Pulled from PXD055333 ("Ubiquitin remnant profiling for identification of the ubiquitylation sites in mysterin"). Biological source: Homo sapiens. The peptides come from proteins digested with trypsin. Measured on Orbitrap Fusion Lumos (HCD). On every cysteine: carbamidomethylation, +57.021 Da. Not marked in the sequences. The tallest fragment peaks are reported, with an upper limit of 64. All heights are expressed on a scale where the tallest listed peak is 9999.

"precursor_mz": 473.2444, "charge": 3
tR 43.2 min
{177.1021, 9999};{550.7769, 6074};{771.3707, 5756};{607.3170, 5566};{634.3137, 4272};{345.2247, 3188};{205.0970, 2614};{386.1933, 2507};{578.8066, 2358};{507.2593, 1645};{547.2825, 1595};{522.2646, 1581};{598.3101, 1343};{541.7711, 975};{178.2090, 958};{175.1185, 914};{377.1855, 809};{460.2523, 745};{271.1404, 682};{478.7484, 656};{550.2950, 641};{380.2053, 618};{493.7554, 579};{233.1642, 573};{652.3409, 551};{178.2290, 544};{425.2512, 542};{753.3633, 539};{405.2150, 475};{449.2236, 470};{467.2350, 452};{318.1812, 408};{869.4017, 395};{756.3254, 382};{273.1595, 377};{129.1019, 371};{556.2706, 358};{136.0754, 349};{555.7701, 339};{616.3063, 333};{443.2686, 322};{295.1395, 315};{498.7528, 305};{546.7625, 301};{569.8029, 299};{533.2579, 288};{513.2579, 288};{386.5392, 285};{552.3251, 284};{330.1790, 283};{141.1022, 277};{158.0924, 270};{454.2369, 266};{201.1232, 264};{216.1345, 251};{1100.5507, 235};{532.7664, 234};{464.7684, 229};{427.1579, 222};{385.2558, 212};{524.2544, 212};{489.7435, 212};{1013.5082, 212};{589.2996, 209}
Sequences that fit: {"GFLSK[GG]HSSDGLR": "99%"}
PTMs: a diglycine remnant of ubiquitin on K5
Formula: C60H96N20O20
Precursor mass error: +0.3 ppm
Share of listed intensity explained: 76%
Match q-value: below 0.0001
Precursor neutral mass: 1416.711 Da
Order not fixed by the main ion series: G10-L11
Interpreted peaks:
{177.1021, 9999} (a2);{550.7769, 6074} (y9++);{771.3707, 5756} (y7);{607.3170, 5566} (y10++);{634.3137, 4272} (y6);{345.2247, 3188} (y3);{205.0970, 2614} (b2);{386.1933, 2507} (y7++);{578.8066, 2358} (unknown);{507.2593, 1645} (y8++);{547.2825, 1595} (y5);{522.2646, 1581} (unknown);{598.3101, 1343} (y10-H2O++);{541.7711, 975} (y9-H2O++);{178.2090, 958} (unknown);{175.1185, 914} (y1);{377.1855, 809} (y7-H2O++);{460.2523, 745} (y4);{271.1404, 682} (unknown);{478.7484, 656} (unknown);{550.2950, 641} (unknown);{380.2053, 618} (internal-K[GG]H);{493.7554, 579} (unknown);{233.1642, 573} (unknown);{652.3409, 551} (unknown);{178.2290, 544} (unknown);{425.2512, 542} (unknown);{753.3633, 539} (y7-H2O);{405.2150, 475} (b4);{449.2236, 470} (unknown);{467.2350, 452} (parent-H2O+++);{318.1812, 408} (b3);{869.4017, 395} (unknown);{756.3254, 382} (unknown);{273.1595, 377} (unknown);{129.1019, 371} (unknown);{556.2706, 358} (unknown);{136.0754, 349} (unknown);{555.7701, 339} (unknown);{616.3063, 333} (y6-H2O);{443.2686, 322} (unknown);{295.1395, 315} (unknown);{498.7528, 305} (y8-NH3++);{546.7625, 301} (unknown);{569.8029, 299} (unknown);{533.2579, 288} (unknown);{513.2579, 288} (unknown);{386.5392, 285} (unknown);{552.3251, 284} (unknown);{330.1790, 283} (internal-SK[GG]);{141.1022, 277} (unknown);{158.0924, 270} (y1-NH3);{454.2369, 266} (y11+++);{201.1232, 264} (internal-LS);{216.1345, 251} (unknown);{1100.5507, 235} (y9);{532.7664, 234} (unknown);{464.7684, 229} (unknown);{427.1579, 222} (internal-HSSD);{385.2558, 212} (unknown);{524.2544, 212} (unknown);{489.7435, 212} (unknown);{1013.5082, 212} (y8);{589.2996, 209} (unknown)